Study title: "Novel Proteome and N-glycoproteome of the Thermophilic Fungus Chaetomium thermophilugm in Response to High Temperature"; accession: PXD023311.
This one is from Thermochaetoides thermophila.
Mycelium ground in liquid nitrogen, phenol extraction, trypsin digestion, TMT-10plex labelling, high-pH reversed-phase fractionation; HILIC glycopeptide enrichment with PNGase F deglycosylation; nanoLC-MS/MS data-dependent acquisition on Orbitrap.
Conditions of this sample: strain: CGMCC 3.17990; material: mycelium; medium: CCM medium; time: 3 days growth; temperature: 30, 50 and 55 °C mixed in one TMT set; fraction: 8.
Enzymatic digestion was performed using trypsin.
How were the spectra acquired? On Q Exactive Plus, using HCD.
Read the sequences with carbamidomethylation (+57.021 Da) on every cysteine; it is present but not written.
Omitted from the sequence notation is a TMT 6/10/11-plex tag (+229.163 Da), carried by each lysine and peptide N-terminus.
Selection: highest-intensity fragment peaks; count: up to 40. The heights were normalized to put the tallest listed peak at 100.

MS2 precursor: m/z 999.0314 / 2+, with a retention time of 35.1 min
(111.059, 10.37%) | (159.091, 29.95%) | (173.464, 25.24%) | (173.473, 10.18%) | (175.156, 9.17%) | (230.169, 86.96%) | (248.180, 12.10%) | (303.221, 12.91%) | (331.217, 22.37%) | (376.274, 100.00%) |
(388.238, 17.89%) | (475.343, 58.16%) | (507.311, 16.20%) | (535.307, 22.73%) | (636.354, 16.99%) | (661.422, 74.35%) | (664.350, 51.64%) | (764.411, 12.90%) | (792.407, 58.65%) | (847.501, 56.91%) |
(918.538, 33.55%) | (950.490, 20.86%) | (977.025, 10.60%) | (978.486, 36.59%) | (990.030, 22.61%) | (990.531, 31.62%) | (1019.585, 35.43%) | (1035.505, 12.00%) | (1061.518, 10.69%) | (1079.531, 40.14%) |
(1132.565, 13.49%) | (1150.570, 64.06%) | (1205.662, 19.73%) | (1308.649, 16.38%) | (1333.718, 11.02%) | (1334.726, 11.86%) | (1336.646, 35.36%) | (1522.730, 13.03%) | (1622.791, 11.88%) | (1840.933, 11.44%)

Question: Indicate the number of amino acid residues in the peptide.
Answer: The peptide is 12 residues long.

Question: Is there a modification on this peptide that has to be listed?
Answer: Negative.

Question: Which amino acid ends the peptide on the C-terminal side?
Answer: Lysine, symbol K.

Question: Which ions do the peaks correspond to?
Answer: 159.091 -> immonium W | 230.169 -> cleaved tag | 303.221 -> a1 | 331.217 -> b1 | 376.274 -> y1 | 388.238 -> b2 | 475.343 -> y2 | 507.311 -> a3 | 535.307 -> b3 | 636.354 -> a4 | 661.422 -> y3 | 664.350 -> b4 | 764.411 -> a5 | 792.407 -> b5 | 847.501 -> y4 | 918.538 -> y5 | 950.490 -> a6 | 978.486 -> b6 | 990.030 -> prec-H2O(2+) | 990.531 -> prec-NH3(2+) | 1019.585 -> y6 | 1061.518 -> b7-H2O | 1079.531 -> b7 | 1132.565 -> b8-H2O | 1150.570 -> b8 | 1205.662 -> y7 | 1308.649 -> a9 | 1333.718 -> y8 | 1334.726 -> y8 13C | 1336.646 -> b9 | 1522.730 -> b10

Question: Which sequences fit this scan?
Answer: TGFEQWTAWWVK (high, 99%)